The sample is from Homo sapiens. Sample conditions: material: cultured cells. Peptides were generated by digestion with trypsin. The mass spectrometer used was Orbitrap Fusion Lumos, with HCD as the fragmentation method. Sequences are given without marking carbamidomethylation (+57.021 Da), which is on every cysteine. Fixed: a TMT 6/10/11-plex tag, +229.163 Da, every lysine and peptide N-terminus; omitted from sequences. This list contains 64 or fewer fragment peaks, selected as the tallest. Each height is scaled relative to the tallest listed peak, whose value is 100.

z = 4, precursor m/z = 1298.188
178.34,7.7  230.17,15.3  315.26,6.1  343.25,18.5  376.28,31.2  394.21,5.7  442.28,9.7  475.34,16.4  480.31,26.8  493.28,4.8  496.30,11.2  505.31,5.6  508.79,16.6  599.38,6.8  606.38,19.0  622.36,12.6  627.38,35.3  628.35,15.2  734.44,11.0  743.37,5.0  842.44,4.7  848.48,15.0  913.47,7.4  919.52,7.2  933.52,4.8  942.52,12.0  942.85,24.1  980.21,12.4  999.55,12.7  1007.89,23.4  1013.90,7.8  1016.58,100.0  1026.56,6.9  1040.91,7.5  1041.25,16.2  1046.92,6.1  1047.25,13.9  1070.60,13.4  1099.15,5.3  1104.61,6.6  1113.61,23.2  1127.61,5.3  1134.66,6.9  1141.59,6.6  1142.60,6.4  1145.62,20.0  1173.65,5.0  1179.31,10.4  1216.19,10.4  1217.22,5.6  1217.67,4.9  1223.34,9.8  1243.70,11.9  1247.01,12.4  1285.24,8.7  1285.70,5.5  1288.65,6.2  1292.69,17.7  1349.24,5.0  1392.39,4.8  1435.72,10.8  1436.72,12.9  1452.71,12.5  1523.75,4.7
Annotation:
y7+	1016.58
b3+	627.38
y1+	376.28
b2+	480.31
b21+++ 13C	942.85
b26+++	1113.61
y8+	1145.62
y3+	606.38
b1+	343.25
y9+	1292.69
y7++	508.79
y2+	475.34
intact tag	230.17
y5+	848.48
b24+++ 13C	1047.25
b25+++	1070.60
y7-NH3+	999.55
b9++	622.36
y10+	1452.71
b22+++	980.21
b21+++	942.52
b9+	1243.70
b7-H2O++	496.30
y4+	734.44
b18++	1216.19
b23+++	1013.90
y6+	919.52
b17++	1134.66
a3+	599.38
b24+++	1046.92
a1+	315.26
b7++	505.31
y8-H2O+	1127.61
b16++	1099.15
b20++	1349.24
y11+	1523.75
Call: IHFPLATYAPVISAEKAYHEQLTVAEITNACFEPANQMVK
Conf.: 0.99
PTMs: only the fixed ones; Calculated monoisotopic mass: 5188.7338 Da; Share of listed intensity explained: 71%; Backbone bonds with an ion: 26 of 39; Taxon: Homo sapiens; Stretches of unproven order: P4-T7, Y8-A9, P10-K16, H19-E20, I27-N29